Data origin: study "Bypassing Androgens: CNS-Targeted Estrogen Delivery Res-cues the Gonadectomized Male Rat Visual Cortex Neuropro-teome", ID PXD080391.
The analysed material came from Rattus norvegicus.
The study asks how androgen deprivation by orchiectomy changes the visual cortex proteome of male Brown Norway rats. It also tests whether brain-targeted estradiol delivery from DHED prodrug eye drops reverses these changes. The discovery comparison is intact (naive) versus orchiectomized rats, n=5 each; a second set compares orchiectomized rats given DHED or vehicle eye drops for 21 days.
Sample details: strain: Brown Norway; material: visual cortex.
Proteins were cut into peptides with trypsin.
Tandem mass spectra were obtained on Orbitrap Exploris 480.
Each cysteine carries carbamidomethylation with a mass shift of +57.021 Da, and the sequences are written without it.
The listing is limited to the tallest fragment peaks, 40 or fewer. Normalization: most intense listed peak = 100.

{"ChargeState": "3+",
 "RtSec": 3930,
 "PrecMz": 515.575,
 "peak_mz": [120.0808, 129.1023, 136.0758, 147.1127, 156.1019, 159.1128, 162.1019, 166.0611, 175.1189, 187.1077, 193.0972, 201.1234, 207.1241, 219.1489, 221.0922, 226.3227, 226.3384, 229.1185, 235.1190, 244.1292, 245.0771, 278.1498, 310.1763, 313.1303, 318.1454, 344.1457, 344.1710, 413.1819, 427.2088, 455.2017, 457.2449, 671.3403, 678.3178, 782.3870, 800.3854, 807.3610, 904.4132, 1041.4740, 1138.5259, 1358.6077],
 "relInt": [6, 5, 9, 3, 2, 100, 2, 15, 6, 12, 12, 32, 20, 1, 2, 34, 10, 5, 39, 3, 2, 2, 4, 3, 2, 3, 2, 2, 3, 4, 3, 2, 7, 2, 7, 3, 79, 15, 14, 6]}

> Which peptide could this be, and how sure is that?
SVGYPHPEWMWR
Match probability: 99%

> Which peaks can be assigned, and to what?
a2 (159.1128), y6 (904.4132), PH internal (235.1190), PH-CO internal (207.1241), y7 (1041.4740), y8 (1138.5259), b2 (187.1077), GY-CO internal (193.0972), immonium Y (136.0758), y4 (678.3178), y1 (175.1189), y10 (1358.6077), GYPH internal (455.2017), b3 (244.1292), y5 (807.3610), GY internal (221.0922), GYP internal (318.1454), PEW internal (413.1819), y2-NH3 (344.1710)

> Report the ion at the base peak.
What appears at m/z 159.1128 is a2, namely the first 2 residues (SV), charge 1+, minus CO.